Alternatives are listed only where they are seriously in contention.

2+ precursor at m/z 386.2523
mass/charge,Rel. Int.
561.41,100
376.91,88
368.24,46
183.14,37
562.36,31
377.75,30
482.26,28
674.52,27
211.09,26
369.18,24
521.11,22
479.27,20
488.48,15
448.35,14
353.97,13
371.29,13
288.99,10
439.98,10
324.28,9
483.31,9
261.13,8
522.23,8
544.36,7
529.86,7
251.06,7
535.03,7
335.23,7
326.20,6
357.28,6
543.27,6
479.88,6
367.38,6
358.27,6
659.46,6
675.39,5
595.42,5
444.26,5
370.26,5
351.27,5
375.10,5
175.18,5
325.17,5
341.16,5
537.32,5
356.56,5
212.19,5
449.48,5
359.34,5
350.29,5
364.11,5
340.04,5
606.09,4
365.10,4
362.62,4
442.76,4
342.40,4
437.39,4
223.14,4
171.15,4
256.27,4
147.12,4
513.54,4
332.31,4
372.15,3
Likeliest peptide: IPILTSK
Confidence: medium, 80%
Ion assignments:
147.12 y1
335.23 y3
448.35 y4
561.41 y5
211.09 b2
324.28 b3
437.39 b4
544.36 y5-17
183.14 a2
376.91 precursor-18^2
449.48 y4 iso1
562.36 y5 iso1

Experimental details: Biological source: Clostridioides difficile 050-P50-2011. Sample conditions: material: cells (cytoplasmic proteome); genotype: wild type; treatment: low iron; dose: 0.2 µM iron; time: exponential growth phase; medium: Clostridium difficile minimal medium (CDMM). Peptides were produced with trypsin as the protease. Spectra were acquired by CID fragmentation; the instrument was LTQ Orbitrap Elite. MS2 resolution: low (0.5 m/z tolerance).